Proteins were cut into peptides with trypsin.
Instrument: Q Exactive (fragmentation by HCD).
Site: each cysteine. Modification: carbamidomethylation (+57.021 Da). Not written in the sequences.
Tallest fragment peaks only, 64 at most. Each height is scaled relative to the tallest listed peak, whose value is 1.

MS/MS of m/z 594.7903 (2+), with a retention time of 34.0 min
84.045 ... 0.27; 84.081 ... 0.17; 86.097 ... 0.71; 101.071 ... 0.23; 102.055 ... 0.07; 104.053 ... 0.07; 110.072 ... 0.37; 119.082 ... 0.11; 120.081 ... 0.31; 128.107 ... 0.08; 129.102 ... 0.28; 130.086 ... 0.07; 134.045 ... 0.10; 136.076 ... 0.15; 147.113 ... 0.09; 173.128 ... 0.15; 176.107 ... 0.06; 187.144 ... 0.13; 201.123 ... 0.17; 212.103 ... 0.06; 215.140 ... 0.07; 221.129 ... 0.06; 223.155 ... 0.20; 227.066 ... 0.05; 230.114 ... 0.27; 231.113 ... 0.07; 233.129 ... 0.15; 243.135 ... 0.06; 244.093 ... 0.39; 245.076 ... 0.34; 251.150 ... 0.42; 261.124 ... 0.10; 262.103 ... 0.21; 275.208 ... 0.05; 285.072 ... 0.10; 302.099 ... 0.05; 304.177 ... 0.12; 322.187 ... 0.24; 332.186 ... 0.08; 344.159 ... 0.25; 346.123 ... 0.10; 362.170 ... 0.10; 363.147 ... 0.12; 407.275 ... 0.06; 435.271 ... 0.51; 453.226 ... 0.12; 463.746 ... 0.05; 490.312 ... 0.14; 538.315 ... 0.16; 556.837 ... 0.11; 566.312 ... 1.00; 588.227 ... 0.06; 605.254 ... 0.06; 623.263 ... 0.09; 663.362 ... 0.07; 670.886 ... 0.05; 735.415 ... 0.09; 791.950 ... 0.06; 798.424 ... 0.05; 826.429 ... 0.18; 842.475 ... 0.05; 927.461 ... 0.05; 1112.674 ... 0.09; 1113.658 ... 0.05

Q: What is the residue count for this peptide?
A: A total of 10 residues.

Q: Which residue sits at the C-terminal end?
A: Aspartate, D.

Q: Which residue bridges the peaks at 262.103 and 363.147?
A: Gap 101.044: threonine (T), residue mass 101.048.

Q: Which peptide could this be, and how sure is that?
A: HLALMPYTQD
Est. probability: 0.99

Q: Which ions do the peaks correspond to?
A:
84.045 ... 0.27 immonium Q-NH3; 84.081 ... 0.17 unknown; 86.097 ... 0.71 immonium L/I; 101.071 ... 0.23 immonium Q; 102.055 ... 0.07 unknown; 104.053 ... 0.07 immonium M; 110.072 ... 0.37 immonium H; 119.082 ... 0.11 unknown; 120.081 ... 0.31 unknown; 128.107 ... 0.08 unknown; 129.102 ... 0.28 unknown; 130.086 ... 0.07 unknown; 134.045 ... 0.10 y1; 136.076 ... 0.15 immonium Y; 147.113 ... 0.09 unknown; 173.128 ... 0.15 unknown; 176.107 ... 0.06 unknown; 187.144 ... 0.13 unknown; 201.123 ... 0.17 unknown; 212.103 ... 0.06 TQ-H2O internal; 215.140 ... 0.07 unknown; 221.129 ... 0.06 unknown; 223.155 ... 0.20 a2; 227.066 ... 0.05 unknown; 230.114 ... 0.27 TQ internal; 231.113 ... 0.07 unknown; 233.129 ... 0.15 PY-CO internal; 243.135 ... 0.06 unknown; 244.093 ... 0.39 y2-H2O; 245.076 ... 0.34 y2-NH3; 251.150 ... 0.42 b2; 261.124 ... 0.10 PY internal; 262.103 ... 0.21 y2; 275.208 ... 0.05 unknown; 285.072 ... 0.10 unknown; 302.099 ... 0.05 unknown; 304.177 ... 0.12 b3-H2O; 322.187 ... 0.24 b3; 332.186 ... 0.08 b6 2+; 344.159 ... 0.25 PYT-H2O internal; 346.123 ... 0.10 y3-NH3; 362.170 ... 0.10 PYT internal; 363.147 ... 0.12 y3; 407.275 ... 0.06 a4; 435.271 ... 0.51 b4; 453.226 ... 0.12 unknown; 463.746 ... 0.05 unknown; 490.312 ... 0.14 unknown; 538.315 ... 0.16 a5; 556.837 ... 0.11 unknown; 566.312 ... 1.00 b5; 588.227 ... 0.06 unknown; 605.254 ... 0.06 y5-H2O; 623.263 ... 0.09 y5; 663.362 ... 0.07 b6; 670.886 ... 0.05 unknown; 735.415 ... 0.09 unknown; 791.950 ... 0.06 unknown; 798.424 ... 0.05 unknown; 826.429 ... 0.18 b7; 842.475 ... 0.05 unknown; 927.461 ... 0.05 unknown; 1112.674 ... 0.09 unknown; 1113.658 ... 0.05 unknown

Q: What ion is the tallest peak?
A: Ion b5 is the peak at m/z 566.312: the first 5 residues (HLALM), charge 1+.

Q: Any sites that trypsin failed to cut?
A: No, none.